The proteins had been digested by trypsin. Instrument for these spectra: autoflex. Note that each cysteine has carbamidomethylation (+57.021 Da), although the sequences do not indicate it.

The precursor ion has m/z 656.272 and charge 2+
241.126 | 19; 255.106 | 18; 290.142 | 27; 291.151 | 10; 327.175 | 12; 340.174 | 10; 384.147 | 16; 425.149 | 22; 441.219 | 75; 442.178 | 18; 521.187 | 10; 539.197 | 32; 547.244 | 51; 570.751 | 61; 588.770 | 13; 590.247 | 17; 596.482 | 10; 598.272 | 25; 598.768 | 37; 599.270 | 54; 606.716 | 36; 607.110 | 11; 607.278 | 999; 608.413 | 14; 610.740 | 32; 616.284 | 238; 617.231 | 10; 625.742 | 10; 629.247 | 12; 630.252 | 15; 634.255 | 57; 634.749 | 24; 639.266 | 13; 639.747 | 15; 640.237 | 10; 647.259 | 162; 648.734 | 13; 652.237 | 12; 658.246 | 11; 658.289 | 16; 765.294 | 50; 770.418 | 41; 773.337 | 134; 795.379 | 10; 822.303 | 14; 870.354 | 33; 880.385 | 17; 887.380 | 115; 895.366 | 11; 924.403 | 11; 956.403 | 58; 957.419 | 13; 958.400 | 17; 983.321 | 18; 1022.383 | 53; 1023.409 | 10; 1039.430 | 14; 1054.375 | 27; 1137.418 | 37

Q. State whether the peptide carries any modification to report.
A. Yes. Modification(s): phosphorylation on S3.

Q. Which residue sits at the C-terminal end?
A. The residue is arginine (R).

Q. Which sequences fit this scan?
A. {"TRS[Phospho]NPEGAEDR": 0.99}

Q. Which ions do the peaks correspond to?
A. 241.126 is b_2-NH3 | 290.142 is y_2 | 327.175 is b_3-H3PO4 | 425.149 is b_3 | 441.219 is b_4-H3PO4 | 521.187 is b_4-H2O | 539.197 is b_4 | 547.244 is y_5 | 607.278 is precursor-H3PO4++ | 647.259 is precursor-H2O++ | 658.289 is y_6-H2O | 765.294 is b_6 | 773.337 is y_7 | 795.379 is b_8-H3PO4 | 822.303 is b_7 | 870.354 is y_8-NH3 | 887.380 is y_8 | 924.403 is b_9-H3PO4 | 956.403 is y_9-H3PO4 | 1022.383 is b_9 | 1039.430 is b_10-H3PO4 | 1054.375 is y_9 | 1137.418 is b_10

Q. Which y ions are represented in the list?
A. y2, y5, y7, y8 and y9.